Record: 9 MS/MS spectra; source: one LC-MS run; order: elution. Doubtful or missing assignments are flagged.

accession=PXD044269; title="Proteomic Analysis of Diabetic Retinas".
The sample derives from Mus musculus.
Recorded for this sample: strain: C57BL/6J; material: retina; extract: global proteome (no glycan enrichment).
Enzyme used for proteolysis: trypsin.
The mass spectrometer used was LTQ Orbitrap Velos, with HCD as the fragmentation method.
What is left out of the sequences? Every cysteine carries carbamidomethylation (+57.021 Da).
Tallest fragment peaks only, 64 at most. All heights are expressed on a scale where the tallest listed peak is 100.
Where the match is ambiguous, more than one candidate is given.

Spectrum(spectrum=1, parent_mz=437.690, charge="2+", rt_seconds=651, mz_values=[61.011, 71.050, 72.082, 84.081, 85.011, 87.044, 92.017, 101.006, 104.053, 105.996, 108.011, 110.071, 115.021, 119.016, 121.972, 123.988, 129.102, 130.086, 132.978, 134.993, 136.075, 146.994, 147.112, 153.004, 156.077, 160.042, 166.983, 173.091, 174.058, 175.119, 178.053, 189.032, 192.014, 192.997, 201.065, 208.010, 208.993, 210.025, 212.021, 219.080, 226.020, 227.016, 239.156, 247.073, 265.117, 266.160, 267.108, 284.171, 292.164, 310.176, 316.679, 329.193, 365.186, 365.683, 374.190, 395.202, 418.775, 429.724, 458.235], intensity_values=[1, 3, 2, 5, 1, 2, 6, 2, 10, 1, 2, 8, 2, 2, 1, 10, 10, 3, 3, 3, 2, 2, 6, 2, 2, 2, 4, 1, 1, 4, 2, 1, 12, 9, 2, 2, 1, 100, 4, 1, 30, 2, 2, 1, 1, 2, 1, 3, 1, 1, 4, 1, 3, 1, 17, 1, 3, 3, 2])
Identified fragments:
147.112 → y1 +K
284.171 → y2 +H
247.073 → b2 +MD
129.102 → y1-18
130.086 → y1-17
266.160 → y2-18
395.202 → y3-18
219.080 → a2
84.081 → imm. K-17
104.053 → imm. M
110.071 → imm. H
Interpretation: MDSQEHK
ID confidence: 90%
Chemical formula: C34H55N11O14S
Order taken from the database: M1-D2, S3-E5

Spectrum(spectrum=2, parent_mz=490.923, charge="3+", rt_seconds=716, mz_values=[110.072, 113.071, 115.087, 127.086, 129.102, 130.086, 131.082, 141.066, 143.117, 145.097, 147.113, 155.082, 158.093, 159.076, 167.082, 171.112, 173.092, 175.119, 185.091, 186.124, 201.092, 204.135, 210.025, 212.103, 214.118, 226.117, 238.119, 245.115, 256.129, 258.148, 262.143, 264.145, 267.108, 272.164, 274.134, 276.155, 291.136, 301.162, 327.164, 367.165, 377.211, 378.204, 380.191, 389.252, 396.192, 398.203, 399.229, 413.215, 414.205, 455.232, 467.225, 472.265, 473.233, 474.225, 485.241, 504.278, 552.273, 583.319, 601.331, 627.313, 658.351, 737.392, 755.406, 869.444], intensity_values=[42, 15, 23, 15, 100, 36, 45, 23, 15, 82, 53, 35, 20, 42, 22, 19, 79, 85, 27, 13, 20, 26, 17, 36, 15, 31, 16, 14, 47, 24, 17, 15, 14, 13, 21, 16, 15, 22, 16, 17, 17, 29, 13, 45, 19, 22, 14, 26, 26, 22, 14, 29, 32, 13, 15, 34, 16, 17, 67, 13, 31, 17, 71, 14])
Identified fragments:
147.113 → y1 +K
204.135 → y2 +G
389.252 → y4 +GK
504.278 → y5 +D
601.331 → y6 +P
658.351 → y7 +G
755.406 → y8 +P
378.204 → y8^2
869.444 → y9 +N
159.076 → b2 +AS
129.102 → y1-18
130.086 → y1-17
186.124 → y2-18
583.319 → y6-18
737.392 → y8-18
141.066 → b2-18
212.103 → b3-18
131.082 → a2
367.165 → int. PGPD
398.203 → int. PDGK
Interpretation: ASATTAVNPGPDGKGK
ID confidence: 99%
Chemical formula: C61H103N19O23
Order taken from the database: A1-S2, A3-V7, G13-K14

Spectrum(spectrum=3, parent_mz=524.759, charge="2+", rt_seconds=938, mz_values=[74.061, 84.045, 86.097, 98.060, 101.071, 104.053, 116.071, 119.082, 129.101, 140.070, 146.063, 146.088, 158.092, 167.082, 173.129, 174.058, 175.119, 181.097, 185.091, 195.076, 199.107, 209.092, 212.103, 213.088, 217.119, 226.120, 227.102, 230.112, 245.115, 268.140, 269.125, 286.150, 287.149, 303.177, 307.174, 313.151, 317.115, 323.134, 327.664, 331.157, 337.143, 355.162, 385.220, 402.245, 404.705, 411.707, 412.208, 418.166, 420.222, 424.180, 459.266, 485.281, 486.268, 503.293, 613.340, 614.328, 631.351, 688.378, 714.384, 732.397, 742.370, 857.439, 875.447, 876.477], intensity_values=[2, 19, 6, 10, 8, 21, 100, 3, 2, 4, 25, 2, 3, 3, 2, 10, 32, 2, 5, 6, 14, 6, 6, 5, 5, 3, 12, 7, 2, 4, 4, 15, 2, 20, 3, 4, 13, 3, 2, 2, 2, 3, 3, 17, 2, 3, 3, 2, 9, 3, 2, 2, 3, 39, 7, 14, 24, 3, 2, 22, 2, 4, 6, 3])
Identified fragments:
175.119 → y1 +R
303.177 → y2 +Q
631.351 → y5 +ATR
732.397 → y6 +T
876.477 → y8 +SG
317.115 → b4
158.092 → y1-17
286.150 → y2-17
614.328 → y5-17
212.103 → int. GTA-18
230.112 → int. GTA
331.157 → int. GTAT
74.061 → imm. T
84.045 → imm. Q-17
101.071 → imm. Q
Interpretation: GDSGTATRQR
ID confidence: 80%

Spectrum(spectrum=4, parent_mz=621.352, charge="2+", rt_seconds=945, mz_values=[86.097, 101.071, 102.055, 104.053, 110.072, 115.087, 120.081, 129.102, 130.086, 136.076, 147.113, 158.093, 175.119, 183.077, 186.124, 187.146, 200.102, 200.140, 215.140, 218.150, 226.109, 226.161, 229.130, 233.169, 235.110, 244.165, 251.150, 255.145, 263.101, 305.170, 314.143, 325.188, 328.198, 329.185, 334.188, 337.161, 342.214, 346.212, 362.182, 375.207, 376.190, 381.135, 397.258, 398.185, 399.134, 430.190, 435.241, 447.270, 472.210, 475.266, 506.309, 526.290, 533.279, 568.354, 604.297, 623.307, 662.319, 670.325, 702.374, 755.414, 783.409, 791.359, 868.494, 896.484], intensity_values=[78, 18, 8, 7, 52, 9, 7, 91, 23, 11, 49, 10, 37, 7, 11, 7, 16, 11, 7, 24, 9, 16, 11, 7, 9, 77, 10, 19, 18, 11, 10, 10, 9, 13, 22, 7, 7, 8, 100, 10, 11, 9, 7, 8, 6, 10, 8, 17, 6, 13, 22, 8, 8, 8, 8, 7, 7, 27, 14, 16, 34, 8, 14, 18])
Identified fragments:
147.113 → y1 +K
218.150 → y2 +A
670.325 → b7
783.409 → b8 +L
896.484 → b9 +L
129.102 → y1-18
130.086 → y1-17
200.140 → y2-18
328.198 → y3-18
329.185 → y3-17
755.414 → a8
868.494 → a9
200.102 → int. AGA
86.097 → imm. L/I
101.071 → imm. Q
102.055 → imm. E
Interpretation: NRAEAGALLQAK
ID confidence: 90%
Chemical formula: C52H92N18O17
Order taken from the database: N1-A7

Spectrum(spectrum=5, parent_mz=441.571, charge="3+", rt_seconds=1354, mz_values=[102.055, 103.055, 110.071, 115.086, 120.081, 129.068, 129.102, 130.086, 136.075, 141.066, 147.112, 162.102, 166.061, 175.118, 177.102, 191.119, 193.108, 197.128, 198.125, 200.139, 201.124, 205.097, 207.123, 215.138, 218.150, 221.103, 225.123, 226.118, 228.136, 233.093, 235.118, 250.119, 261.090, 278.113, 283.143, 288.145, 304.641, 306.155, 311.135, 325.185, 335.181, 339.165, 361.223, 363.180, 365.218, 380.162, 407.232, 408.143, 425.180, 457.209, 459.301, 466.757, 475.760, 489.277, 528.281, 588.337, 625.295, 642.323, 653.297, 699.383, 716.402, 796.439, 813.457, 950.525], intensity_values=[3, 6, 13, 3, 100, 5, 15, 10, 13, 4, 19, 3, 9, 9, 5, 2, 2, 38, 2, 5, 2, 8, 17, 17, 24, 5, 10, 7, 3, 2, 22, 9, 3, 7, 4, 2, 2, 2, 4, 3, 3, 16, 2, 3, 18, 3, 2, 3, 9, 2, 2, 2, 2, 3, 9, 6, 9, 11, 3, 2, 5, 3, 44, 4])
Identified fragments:
147.112 → y1 +K
218.150 → y2 +A
813.457 → b9
407.232 → b9^2
129.102 → y1-18
130.086 → y1-17
200.139 → y2-18
201.124 → y2-17
306.155 → b7-18^2
102.055 → imm. E
136.075 → imm. Y
Interpretation: TKGGVDAALEYAK
ID confidence: 90%
Chemical formula: C58H95N15O20
Order taken from the database: T1-L9, E10-Y11

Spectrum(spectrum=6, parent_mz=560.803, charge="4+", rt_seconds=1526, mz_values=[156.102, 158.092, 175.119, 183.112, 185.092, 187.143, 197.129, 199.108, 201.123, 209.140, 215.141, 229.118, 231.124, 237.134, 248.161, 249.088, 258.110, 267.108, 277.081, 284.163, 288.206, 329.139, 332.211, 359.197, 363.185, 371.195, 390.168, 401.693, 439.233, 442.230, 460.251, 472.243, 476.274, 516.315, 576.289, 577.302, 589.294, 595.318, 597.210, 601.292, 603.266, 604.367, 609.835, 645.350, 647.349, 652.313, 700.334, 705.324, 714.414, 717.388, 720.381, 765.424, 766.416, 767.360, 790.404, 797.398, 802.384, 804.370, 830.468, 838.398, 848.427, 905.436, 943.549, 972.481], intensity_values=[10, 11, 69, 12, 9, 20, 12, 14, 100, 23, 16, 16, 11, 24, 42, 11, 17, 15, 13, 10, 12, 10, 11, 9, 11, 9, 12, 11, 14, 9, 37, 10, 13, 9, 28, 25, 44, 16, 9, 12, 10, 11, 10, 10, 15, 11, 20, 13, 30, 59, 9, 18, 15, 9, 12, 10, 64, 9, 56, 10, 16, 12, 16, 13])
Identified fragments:
175.119 → y1 +R
460.251 → y4 +GID
589.294 → y5 +E
717.388 → y6 +K
359.197 → y6^2
830.468 → y7 +I
943.549 → y8 +I
609.835 → y11^2 +SST
645.350 → y12^2 +A
838.398 → b7
158.092 → y1-17
Interpretation: IKHEDTNLASSTIIKEGIDR
ID confidence: 90%
Chemical formula: C95H162N28O34
Order taken from the database: I1-N7, S10-T12, G17-D19

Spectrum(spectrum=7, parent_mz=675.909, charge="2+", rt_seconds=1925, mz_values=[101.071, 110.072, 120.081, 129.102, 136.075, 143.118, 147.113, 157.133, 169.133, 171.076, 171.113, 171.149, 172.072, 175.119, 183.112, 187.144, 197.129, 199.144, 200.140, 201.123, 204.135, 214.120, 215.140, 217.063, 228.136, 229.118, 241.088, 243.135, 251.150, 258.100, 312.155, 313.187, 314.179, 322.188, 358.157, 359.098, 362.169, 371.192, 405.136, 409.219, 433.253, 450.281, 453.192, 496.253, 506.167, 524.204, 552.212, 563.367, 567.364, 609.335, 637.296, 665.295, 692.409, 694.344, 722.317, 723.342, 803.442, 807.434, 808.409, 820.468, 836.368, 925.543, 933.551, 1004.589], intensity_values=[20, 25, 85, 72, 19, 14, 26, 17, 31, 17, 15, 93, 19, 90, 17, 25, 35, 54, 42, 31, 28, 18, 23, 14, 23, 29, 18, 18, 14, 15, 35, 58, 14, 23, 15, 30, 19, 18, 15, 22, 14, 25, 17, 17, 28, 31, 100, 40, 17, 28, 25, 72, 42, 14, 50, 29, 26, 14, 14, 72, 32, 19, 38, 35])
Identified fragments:
147.113 → y1 +K
204.135 → y2 +G
567.364 → y5 +HLI
925.543 → y9
199.144 → b2 +VV
313.187 → b3 +N
129.102 → y1-18
171.149 → a2
110.072 → imm. H
Interpretation: VVNLSSIAHLIGK
ID confidence: 99%
Chemical formula: C61H107N17O17
Order taken from the database: S5-A8, H9-I11

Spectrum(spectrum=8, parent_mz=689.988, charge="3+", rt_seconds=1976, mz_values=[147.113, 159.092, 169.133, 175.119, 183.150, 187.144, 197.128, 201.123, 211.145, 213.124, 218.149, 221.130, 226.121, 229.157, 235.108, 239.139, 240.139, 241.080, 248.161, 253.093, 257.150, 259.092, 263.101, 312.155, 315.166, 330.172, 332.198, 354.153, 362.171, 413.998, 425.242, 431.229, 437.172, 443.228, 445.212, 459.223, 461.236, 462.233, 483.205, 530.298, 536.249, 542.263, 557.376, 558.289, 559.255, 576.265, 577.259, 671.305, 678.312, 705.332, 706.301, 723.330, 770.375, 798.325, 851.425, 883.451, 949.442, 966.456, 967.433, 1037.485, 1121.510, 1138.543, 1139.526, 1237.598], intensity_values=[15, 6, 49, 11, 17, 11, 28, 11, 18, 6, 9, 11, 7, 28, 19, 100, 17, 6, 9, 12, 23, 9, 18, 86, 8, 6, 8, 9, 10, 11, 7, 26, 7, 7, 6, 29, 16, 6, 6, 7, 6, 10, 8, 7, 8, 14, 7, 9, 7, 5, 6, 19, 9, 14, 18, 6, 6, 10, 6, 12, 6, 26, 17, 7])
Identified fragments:
147.113 → y1 +K
248.161 → y2 +T
542.263 → y4 +YM
671.305 → y5 +E
770.375 → y6 +V
883.451 → y7 +L
253.093 → b2 +DH
798.325 → b7
362.171 → y3-17
1139.526 → y10-18
536.249 → b5-18
Interpretation: DHTTVEDLGGCLVEYMTK
ID confidence: 90%
Chemical formula: C87H138N22O32S2
Order taken from the database: D1-H2, T3-D7, L8-C11, Y15-M16

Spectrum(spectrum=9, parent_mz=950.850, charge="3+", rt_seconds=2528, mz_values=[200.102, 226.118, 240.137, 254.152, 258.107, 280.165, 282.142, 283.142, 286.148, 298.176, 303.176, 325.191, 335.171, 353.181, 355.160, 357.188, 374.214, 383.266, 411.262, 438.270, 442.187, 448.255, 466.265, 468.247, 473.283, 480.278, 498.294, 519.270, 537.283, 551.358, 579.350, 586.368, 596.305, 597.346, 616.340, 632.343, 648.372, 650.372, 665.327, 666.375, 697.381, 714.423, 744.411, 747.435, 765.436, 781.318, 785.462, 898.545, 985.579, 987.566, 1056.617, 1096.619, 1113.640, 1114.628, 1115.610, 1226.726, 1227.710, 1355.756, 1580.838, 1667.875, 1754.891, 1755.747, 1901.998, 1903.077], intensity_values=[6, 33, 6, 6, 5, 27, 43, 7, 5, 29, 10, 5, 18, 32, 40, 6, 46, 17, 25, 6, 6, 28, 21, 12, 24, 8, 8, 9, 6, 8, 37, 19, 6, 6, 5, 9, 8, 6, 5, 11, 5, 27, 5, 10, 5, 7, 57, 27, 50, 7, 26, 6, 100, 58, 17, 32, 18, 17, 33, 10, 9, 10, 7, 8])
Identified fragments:
303.176 → y2 +QR
374.214 → y3 +A
473.283 → y4 +V
586.368 → y5 +L
714.423 → y6 +Q
785.462 → y7 +A
898.545 → y8 +L
985.579 → y9 +S
1056.617 → y10 +A
1113.640 → y11 +G
1226.726 → y12 +L
1355.756 → y13 +E
1667.875 → y16 +SPQ
1901.998 → y18 +FS
282.142 → b3 +(+42.01)-AAP
353.181 → b4 +A
1096.619 → b11
286.148 → y2-17
357.188 → y3-17
335.171 → b4-18
632.343 → b7-18
254.152 → a3
200.102 → int. AQ
226.118 → int. PQ
258.107 → int. QE
280.165 → int. PSL-18
298.176 → int. PSL
355.160 → int. PQE
411.262 → int. PSLI
466.265 → int. PAPSL
468.247 → int. PQEL
498.294 → int. PSLIS
579.350 → int. PAPSLI
596.305 → int. PQELGA
Interpretation: (+42.01)-AAPAPSLISVFSSPQELGASLAQLVAQR
ID confidence: 99%
Chemical formula: C127H208N34O40
Order taken from the database: A1-P3, P5-V10, S13-Q15, Q27-R28